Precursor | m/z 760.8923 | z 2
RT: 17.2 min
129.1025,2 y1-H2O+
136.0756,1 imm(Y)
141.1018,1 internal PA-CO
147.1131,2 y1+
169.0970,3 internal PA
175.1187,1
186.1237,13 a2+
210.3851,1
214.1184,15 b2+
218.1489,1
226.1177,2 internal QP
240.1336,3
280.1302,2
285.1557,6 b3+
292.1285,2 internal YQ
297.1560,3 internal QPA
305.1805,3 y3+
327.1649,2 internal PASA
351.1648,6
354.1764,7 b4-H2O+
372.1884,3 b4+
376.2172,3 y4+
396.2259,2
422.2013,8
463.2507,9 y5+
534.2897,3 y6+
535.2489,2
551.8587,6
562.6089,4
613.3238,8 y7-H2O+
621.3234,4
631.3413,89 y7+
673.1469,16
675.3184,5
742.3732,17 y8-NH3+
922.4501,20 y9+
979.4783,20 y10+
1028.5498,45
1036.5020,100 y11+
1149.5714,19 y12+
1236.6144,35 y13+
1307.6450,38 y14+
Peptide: NVASLGGYQPASAGTK
Confidence: high, 99%
Modifications: none | Elemental formula: C65H105N19O23 | Precursor error: +4.6 ppm | Cleavages seen: 12 of 15 | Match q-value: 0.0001 | From protein: DNA-directed RNA polymerase subunit beta'' (rpoC2, A0A218N8D9) | Protein's organism: Chlamydomonas reinhardtii | Residues the ladder does not order: N1-V2, Y8-Q9, G14-T15

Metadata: The sample was prepared from Chlamydomonas reinhardtii. Sample conditions: material: cells, membrane-enriched pellet; treatment: UV-B; time: 16 h; medium: High Salt Medium. Peptides were generated by digestion with trypsin. Instrument of acquisition: Q Exactive HF.